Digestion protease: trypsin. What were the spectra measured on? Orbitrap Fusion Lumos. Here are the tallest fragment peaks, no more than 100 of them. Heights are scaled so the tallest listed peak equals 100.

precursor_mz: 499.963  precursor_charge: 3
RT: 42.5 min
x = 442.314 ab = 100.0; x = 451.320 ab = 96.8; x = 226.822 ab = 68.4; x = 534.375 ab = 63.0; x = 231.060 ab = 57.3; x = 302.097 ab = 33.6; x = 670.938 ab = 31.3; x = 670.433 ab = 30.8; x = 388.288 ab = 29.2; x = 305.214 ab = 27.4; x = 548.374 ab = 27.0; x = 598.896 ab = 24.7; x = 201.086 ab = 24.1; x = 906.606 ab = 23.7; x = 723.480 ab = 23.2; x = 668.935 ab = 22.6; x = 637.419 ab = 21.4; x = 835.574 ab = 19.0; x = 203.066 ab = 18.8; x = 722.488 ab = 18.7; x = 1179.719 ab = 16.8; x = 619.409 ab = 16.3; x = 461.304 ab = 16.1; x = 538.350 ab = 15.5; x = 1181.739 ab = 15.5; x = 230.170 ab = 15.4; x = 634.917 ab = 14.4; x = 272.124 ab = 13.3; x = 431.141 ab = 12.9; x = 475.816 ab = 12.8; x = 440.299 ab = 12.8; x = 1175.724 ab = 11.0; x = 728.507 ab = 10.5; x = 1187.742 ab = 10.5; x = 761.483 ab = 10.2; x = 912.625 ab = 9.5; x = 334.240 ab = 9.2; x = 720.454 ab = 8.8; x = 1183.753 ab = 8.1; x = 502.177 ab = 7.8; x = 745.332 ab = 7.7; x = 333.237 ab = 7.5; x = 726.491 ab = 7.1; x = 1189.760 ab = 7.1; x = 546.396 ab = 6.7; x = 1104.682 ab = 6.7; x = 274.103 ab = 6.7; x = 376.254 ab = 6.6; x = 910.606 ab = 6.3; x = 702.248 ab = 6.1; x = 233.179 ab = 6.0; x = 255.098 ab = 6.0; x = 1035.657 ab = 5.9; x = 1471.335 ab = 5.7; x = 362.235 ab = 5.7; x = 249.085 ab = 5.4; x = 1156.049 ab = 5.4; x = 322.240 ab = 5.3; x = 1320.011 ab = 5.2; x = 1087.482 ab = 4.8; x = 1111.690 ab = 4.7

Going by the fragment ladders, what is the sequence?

Precursor neutral mass is 1496.867 Da (m/z 499.963, charge state 3+).

The b series goes from the N-terminus, and its starting value is a proton (1.007):
b2 231.060: +230.053 = maybe D + D
b3 302.097: +71.037 = A
b4 431.141: +129.044 = E
b5 502.177: +71.036 = A
Taking water and the last b ion from MH+ leaves 977.69 = a stretch of undetermined residues

Sequence with mass gaps: {230.053}AEA{977.69}.

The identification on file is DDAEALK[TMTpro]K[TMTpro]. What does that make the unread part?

DD accounts for the 230.053 gap (calc. 230.054).
LK[TMTpro]K[TMTpro] accounts for the 977.69 gap (calc. 977.688).
Its calculated mass is 1496.870 Da, and the precursor gives 1496.867.

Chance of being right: 99%
Assigned peaks: 442.31 (y2(2+)); 451.32 (y1); 534.38 (y4(2+)); 231.06 (b2); 302.10 (b3); 305.21 (cleaved tag); 598.90 (y5(2+)); 203.07 (a2); 272.12 (internal AEA); 431.14 (b4); 502.18 (b5); 274.10 (a3)